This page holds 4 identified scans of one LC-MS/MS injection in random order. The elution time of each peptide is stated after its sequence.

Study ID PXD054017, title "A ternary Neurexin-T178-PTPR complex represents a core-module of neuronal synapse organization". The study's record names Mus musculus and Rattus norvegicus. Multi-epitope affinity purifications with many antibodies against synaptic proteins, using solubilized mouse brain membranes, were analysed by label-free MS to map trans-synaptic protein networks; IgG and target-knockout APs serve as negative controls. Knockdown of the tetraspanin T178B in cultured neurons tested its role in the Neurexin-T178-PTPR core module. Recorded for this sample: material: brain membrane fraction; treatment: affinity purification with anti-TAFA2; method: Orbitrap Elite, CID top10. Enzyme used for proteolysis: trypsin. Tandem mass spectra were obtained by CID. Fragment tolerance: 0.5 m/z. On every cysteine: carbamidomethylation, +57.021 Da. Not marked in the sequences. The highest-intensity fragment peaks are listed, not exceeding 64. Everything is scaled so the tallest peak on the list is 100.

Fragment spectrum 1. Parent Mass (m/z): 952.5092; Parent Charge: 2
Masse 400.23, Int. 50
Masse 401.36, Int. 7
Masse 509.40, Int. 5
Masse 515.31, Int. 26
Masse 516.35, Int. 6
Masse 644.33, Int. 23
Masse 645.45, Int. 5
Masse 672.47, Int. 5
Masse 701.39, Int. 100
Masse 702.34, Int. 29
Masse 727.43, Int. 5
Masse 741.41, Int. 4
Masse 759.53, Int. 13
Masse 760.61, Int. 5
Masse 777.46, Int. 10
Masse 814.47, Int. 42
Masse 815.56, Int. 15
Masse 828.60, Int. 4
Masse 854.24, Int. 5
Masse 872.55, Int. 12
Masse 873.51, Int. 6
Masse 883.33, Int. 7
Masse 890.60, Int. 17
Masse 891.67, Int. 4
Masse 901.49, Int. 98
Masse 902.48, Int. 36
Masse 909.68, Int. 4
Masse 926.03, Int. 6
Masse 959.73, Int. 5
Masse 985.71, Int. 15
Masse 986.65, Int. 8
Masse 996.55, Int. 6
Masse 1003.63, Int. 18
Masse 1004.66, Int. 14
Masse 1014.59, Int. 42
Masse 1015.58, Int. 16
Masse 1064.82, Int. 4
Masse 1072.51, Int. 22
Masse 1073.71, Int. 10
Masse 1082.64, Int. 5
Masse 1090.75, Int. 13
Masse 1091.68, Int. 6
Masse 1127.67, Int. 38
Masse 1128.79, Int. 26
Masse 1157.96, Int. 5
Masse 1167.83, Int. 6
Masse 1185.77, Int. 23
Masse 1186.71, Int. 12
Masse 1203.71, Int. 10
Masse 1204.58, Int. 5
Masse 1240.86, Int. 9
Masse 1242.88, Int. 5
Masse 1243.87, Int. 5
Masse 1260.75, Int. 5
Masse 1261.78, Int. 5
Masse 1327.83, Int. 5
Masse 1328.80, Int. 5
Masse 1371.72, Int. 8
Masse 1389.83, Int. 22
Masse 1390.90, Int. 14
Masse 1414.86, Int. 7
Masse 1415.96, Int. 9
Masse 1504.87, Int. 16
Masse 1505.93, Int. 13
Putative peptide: LAAAYSSILLSLGEDPQR (very high, 99%)
Ion assignments: 400.23: y3, 515.31: y4, 644.33: y5, 701.39: y6, 814.47: y7, 901.49: y8, 1014.59: y9, 1127.67: y10, 1240.86: y11, 1327.83: y12, 1414.86: y13, 777.46: b8, 890.60: b9, 1003.63: b10, 1090.75: b11, 1203.71: b12, 1260.75: b13, 1389.83: b14, 1504.87: b15, 996.55: y9-H2O, 759.53: b8-H2O, 872.55: b9-H2O, 985.71: b10-H2O, 1185.77: b12-H2O, 1242.88: b13-H2O, 1371.72: b14-H2O, 401.36: y3+i, 516.35: y4+i, 645.45: y5+i, 702.34: y6+i, 760.61: b8-H2O+i, 815.56: y7+i, 873.51: b9-H2O+i, 891.67: b9+i, 902.48: y8+i, 1004.66: b10+i, 1015.58: y9+i, 1091.68: b11+i, 1128.79: y10+i, 1186.71: b12-H2O+i, 1204.58: b12+i, 1243.87: b13-H2O+i, 1328.80: y12+i, 1390.90: b14+i, 1505.93: b15+i
Eluted at 72.2 min

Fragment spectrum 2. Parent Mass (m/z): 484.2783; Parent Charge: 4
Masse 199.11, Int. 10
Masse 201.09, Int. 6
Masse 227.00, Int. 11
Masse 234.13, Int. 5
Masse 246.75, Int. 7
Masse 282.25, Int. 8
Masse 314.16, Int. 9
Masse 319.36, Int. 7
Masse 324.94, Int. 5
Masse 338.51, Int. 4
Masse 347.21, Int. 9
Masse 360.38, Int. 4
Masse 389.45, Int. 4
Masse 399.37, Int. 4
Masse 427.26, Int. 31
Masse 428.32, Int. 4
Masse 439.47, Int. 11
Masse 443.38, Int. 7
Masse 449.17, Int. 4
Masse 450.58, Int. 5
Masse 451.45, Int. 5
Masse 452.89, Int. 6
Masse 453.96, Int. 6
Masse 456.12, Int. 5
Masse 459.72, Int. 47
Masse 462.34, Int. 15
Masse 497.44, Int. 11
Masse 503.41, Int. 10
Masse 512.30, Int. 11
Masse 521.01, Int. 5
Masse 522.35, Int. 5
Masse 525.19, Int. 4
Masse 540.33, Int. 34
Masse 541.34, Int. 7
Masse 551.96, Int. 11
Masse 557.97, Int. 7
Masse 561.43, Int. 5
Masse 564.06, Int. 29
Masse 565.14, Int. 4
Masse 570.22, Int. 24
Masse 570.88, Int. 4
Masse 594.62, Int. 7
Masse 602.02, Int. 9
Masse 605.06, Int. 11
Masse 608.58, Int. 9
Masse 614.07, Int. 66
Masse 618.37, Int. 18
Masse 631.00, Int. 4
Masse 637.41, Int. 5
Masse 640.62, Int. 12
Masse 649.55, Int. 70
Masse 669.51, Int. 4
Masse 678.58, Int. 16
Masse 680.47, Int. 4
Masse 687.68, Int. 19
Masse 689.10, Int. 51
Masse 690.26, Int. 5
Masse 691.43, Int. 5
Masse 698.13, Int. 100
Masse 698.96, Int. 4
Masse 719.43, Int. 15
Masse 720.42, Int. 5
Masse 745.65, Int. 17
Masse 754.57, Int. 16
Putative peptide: LLAELPASVHALTGVDLSK (very high, 99%)
Ion assignments: 234.13: y2, 347.21: y3, 462.34: y4, 618.37: y6, 719.43: y7, 614.07: y12²⁺, 649.55: y13²⁺, 698.13: y14²⁺, 754.57: y15²⁺, 503.41: y15³⁺, 427.26: b4, 540.33: b5, 637.41: b6, 551.96: b11²⁺, 608.58: b12²⁺, 687.68: b14²⁺, 522.35: b5-H2O, 678.58: b14-H2O²⁺, 199.11: a2, 570.22: y11²⁺ or y17³⁺, 428.32: b4+i, 541.34: b5+i, 720.42: y7+i
Eluted at 69.9 min

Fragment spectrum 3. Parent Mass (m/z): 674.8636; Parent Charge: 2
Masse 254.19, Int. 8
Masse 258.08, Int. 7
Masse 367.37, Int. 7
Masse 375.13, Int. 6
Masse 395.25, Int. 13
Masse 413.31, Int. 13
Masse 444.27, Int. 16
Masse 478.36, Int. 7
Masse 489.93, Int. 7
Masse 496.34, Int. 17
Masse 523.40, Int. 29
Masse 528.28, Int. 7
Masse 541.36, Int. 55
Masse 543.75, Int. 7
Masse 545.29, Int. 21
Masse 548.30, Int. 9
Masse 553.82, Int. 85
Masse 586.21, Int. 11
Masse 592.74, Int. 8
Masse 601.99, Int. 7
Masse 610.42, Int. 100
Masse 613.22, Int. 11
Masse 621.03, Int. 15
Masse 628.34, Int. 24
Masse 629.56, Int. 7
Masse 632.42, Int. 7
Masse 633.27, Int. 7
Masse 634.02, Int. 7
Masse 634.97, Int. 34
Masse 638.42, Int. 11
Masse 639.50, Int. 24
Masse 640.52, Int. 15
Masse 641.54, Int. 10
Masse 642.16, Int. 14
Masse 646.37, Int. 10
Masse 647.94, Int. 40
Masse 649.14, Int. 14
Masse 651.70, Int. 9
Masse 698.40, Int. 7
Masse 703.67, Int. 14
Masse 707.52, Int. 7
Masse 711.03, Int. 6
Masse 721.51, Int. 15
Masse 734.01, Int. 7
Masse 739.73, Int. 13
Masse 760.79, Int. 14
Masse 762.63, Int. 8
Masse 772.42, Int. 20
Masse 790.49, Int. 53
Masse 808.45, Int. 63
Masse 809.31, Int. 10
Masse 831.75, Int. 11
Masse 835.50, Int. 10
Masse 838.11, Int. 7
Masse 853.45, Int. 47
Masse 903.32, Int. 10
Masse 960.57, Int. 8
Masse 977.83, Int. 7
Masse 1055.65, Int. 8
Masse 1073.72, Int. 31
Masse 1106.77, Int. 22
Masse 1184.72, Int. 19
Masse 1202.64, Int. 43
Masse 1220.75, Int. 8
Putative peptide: ELPRPGASPPAEK (very high, 99%)
Ion assignments: 444.27: y4, 541.36: y5, 628.34: y6, 853.45: y9, 1106.77: y11, 553.82: y11²⁺, 610.42: y12²⁺, 496.34: b4, 721.51: b7, 808.45: b8, 1073.72: b11, 1202.64: b12, 258.08: y2-H2O, 523.40: y5-H2O, 835.50: y9-H2O, 478.36: b4-H2O, 632.42: b6-H2O, 633.27: b6-NH3, 790.49: b8-H2O, 1055.65: b11-H2O, 1184.72: b12-H2O, 809.31: b8+i
Eluted at 28.9 min

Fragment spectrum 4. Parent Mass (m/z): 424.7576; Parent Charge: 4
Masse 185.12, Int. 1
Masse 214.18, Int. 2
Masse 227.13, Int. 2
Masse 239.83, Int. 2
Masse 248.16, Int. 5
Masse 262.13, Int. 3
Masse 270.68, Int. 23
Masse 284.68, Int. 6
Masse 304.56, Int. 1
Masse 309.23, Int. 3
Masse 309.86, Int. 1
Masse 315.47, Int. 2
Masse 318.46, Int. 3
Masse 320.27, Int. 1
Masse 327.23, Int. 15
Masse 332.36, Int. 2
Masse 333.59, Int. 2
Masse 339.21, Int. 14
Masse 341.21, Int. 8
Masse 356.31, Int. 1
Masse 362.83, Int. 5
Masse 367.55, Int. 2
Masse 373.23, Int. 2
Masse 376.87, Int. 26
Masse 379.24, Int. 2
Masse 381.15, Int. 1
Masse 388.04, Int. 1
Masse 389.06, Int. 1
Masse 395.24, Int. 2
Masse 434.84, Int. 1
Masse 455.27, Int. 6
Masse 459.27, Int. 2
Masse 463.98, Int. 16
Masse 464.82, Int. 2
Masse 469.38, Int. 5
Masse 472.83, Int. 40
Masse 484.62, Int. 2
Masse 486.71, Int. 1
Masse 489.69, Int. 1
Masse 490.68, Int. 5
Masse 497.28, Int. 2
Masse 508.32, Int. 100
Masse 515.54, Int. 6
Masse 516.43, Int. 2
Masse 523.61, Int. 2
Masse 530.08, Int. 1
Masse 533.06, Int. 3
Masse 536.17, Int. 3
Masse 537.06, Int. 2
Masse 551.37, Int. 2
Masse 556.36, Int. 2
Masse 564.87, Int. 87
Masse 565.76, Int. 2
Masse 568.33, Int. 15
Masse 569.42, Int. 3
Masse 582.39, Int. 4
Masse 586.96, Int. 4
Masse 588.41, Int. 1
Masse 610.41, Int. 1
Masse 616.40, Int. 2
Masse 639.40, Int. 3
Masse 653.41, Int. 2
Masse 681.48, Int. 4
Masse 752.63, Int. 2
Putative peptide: VKQVLLAQAEAEKIR (very high, 99%)
Ion assignments: 373.23: y6²⁺, 472.83: y8²⁺, 508.32: y9²⁺, 564.87: y10²⁺, 455.27: b4, 568.33: b5, 284.68: b5²⁺, 681.48: b6, 376.87: b7²⁺, 463.98: y8-H2O²⁺, 339.21: b3-NH3 or y9³⁺, 569.42: b5+i
Eluted at 42.4 min